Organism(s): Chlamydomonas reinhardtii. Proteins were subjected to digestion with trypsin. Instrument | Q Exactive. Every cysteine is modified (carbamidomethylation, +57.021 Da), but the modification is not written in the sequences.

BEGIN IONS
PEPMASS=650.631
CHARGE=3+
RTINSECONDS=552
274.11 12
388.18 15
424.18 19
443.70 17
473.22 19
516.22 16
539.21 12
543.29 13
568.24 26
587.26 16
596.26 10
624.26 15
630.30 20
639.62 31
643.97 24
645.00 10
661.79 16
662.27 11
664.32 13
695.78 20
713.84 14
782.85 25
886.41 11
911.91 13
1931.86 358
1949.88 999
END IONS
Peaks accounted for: 543.29 is y5+, 782.85 is y16++, 596.26 is b13++, 886.41 is y9-NH3+, 443.70 is b9-NH3++, 587.26 is b13-H2O++, 695.78 is b15-NH3++, 1949.88 is p+
Best hit: QSLGHGQ(+0.98)HGSGSGQ(+0.98)SPSPSR, probability 20%; QSLGHGQ(+0.98)HGSGSGQSPSPSR with an M+1 precursor, probability 15%; Q(+0.98)SLGHGQ(+0.98)HGSGSGQSPSPSR, probability 5%